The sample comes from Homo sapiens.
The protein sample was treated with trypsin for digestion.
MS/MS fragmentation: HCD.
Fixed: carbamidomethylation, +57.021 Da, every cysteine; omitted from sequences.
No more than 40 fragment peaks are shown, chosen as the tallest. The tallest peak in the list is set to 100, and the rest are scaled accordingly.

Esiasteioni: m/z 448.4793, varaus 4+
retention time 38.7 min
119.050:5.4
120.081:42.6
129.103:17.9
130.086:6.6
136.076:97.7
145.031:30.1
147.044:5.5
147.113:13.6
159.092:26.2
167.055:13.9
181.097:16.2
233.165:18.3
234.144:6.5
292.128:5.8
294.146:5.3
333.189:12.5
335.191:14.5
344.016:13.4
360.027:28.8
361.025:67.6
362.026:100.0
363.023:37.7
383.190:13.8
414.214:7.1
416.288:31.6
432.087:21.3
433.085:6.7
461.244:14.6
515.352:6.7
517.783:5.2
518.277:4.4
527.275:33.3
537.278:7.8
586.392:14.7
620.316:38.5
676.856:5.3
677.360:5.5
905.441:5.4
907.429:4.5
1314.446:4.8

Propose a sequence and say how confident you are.
YQFLWGPRAHAETSK, confident

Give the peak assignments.
147.113 [y1], 234.144 [y2], 335.191 [y3], 527.275 [y10²⁺], 620.316 [y11²⁺], 676.856 [y12²⁺], 292.128 [b2], 129.103 [y1-H2O], 130.086 [y1-NH3], 159.092 [y3-H2O²⁺], 120.081 [F immonium], 136.076 [Y immonium], 677.360 [y12²⁺+i]

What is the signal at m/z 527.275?
The annotation at m/z 527.275 is y10²⁺, which stands for the last 10 residues (GPRAHAETSK), charge 2+.